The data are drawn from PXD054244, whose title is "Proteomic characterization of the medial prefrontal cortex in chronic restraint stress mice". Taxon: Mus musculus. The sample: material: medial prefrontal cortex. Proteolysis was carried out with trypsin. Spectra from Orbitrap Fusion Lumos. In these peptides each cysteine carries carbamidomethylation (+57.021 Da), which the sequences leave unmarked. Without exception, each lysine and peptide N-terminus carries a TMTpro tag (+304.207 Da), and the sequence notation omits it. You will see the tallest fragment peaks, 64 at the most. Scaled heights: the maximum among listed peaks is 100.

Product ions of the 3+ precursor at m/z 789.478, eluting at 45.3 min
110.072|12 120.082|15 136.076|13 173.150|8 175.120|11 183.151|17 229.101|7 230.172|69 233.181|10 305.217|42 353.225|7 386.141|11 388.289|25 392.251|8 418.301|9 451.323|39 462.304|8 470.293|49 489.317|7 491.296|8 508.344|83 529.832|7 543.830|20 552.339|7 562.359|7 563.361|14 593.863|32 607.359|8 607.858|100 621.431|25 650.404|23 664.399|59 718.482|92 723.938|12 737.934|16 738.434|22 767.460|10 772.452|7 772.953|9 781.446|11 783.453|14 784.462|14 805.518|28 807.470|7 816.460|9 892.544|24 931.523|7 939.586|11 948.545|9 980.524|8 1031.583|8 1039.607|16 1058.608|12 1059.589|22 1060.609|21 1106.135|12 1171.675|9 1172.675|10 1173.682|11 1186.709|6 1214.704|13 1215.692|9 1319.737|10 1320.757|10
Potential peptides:
* SKDFQLFSSPLGK (90%)
Formula: C91[13C]21H179N19[15N]6O29 | Calculated monoisotopic mass: 2365.3827 Da | Bond coverage: 11 of 12 | Taxon: Mus musculus
Matched peaks:
607.858  b5(2+)
718.482  y4
508.344  y2
664.399  b6(2+)
470.293  b3(2+)
305.217  tag ion
451.323  y1
805.518  y5
621.431  y3
892.544  y6
738.434  b7(2+) isotope
543.830  b4(2+)
737.934  b7(2+)
1039.607  y7
120.082  imm. F
1214.704  b5
781.446  b8(2+)
939.586  b3
816.460  b9-NH3(2+)
772.953  b8-H2O(2+) isotope
392.251  b1
772.452  b8-H2O(2+)
1186.709  a5